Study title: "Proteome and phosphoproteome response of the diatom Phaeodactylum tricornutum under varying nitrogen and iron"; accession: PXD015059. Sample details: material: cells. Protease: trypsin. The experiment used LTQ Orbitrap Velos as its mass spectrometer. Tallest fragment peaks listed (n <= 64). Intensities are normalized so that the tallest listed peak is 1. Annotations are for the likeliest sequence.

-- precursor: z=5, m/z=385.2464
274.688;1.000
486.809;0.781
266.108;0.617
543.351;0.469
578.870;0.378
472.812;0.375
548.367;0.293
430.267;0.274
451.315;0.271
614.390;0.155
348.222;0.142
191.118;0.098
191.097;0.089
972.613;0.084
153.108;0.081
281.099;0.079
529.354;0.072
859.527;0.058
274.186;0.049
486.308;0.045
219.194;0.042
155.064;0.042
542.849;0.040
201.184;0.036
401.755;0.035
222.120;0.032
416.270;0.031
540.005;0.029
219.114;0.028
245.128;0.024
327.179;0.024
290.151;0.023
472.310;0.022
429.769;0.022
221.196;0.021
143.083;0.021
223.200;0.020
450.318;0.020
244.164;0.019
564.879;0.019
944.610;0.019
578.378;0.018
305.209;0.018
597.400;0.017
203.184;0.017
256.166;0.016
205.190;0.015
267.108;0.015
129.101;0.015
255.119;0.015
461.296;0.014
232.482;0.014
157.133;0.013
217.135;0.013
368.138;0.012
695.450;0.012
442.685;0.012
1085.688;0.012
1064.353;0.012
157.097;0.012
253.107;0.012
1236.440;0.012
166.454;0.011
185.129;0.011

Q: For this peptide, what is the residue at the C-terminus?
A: The residue is lysine (K).

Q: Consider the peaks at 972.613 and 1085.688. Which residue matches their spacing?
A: A difference of 113.075 is observed; it matches leucine or isoleucine (L/I), residue mass 113.084.

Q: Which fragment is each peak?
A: 157.133 -> internal LA-CO | 185.129 -> internal LA | 191.118 -> internal AF-CO | 217.135 -> internal FP-CO | 219.114 -> internal AF | 245.128 -> internal FP | 256.166 -> internal LAA | 274.688 -> y2++ | 290.151 -> internal AAF | 305.209 -> cleaved tag | 348.222 -> y3++ | 401.755 -> b4++ | 430.267 -> b5++ | 451.315 -> y1 | 486.809 -> b6++ | 543.351 -> b7++ | 548.367 -> y2 | 578.870 -> b8++ | 614.390 -> b9++ | 859.527 -> b5 | 944.610 -> a6 | 972.613 -> b6 | 1085.688 -> b7

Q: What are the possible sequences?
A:
#1 [iTRAQ8plex]-LRVEGLLAAFPK[iTRAQ8plex] 99%

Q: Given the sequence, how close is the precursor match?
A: Taking 385.2468 as the calculated m/z, the error equals -0.9 ppm.

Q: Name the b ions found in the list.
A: b4, b5, b6, b7, b8 and b9.

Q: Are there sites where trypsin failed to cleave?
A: It contains 1, located after R2.